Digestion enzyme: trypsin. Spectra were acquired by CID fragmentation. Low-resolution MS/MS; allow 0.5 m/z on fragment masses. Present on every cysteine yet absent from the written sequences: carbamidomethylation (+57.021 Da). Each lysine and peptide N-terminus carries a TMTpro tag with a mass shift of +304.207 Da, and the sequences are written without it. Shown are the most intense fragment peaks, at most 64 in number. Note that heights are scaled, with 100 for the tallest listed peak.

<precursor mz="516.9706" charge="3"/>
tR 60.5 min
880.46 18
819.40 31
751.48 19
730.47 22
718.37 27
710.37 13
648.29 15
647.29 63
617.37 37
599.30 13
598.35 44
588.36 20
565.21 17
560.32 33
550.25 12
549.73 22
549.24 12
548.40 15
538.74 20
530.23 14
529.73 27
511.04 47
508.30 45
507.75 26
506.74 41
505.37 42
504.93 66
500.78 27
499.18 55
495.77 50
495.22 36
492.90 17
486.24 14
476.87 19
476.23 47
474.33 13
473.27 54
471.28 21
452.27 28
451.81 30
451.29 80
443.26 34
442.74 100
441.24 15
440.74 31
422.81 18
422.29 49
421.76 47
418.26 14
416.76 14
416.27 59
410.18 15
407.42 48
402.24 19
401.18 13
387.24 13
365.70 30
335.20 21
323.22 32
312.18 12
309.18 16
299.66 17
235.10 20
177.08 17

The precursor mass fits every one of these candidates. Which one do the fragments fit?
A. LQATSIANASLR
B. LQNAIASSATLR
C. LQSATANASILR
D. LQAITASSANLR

D fits best.

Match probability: 0.99
Assigned peaks: 402.24 is y3, 473.27 is y4, 560.32 is y5, 647.29 is y6, 718.37 is y7, 819.40 is y8, 410.18 is y8++, 418.26 is b1, 617.37 is b3, 730.47 is b4, 451.81 is b6++, 495.77 is b7++, 538.74 is b8++, 442.74 is b6-H2O++, 486.24 is b7-H2O++, 511.04 is p-H2O+++, 474.33 is y4 iso1, 648.29 is y6 iso1